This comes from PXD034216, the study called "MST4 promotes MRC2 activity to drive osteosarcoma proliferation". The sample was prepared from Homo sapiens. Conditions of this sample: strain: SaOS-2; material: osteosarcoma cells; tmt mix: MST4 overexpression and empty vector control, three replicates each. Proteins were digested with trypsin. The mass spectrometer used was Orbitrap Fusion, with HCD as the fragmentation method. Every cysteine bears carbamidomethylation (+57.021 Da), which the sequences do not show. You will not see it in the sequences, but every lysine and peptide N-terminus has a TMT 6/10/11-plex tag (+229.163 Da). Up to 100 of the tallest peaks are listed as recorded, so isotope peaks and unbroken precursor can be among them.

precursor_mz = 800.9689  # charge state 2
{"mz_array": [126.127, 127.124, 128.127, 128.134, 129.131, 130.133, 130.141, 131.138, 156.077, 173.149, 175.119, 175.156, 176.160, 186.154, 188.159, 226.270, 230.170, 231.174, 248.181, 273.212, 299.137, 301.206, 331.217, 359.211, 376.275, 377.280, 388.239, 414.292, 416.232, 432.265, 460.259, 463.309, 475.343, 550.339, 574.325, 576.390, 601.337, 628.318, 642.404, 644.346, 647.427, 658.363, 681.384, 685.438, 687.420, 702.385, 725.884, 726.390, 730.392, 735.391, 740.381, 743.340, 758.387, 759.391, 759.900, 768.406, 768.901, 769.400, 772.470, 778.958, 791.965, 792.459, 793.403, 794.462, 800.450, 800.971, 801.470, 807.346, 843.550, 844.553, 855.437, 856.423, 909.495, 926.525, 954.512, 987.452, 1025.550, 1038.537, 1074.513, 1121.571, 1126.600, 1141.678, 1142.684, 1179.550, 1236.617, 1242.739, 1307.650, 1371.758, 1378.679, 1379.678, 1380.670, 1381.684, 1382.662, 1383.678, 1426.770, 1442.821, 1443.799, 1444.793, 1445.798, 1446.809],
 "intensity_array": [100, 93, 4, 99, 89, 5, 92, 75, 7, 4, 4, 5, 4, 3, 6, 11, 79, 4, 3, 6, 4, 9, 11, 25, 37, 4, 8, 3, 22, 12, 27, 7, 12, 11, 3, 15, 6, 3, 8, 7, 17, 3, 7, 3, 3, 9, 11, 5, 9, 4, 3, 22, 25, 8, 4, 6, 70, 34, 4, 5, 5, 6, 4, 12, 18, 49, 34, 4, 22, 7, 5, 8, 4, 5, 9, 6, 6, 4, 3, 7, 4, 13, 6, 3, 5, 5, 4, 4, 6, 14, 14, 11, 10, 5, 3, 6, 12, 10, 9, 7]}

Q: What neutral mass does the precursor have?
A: It comes to 1599.923 Da, via (m/z − 1.00728) × 2.

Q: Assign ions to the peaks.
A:
ion	m/z
y1 +K	376.28
y2 +V	475.34
y3 +T	576.39
y4 +A	647.43
y6 +PV	843.55
y9 +PSN	1141.68
y10 +T	1242.74
b1 +E	359.21
b2 +T	460.26
b4 +PS	644.35
b5 +N	758.39
b6 +P	855.44
b7 +V	954.51
b8 +A	1025.55
b9 +T	1126.60
b5-H2O	740.38
a1	331.22
a2	432.27
a5	730.39
parent-H2O++	791.97
parent-NH3++	792.46
parent++	800.97
internal-PSN	299.14
whole tag	230.17
tag reporter	126.13
tag reporter	127.12
tag reporter	128.13
tag reporter	128.13
tag reporter	129.13
tag reporter	130.13
tag reporter	130.14
tag reporter	131.14
whole tag isotope	231.17
y1 isotope	377.28
b5 isotope	759.39
parent++ isotope	801.47
y6 isotope	844.55
y9 isotope	1142.68

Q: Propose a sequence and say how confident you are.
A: {"ETPSNPVATVK": "99%"}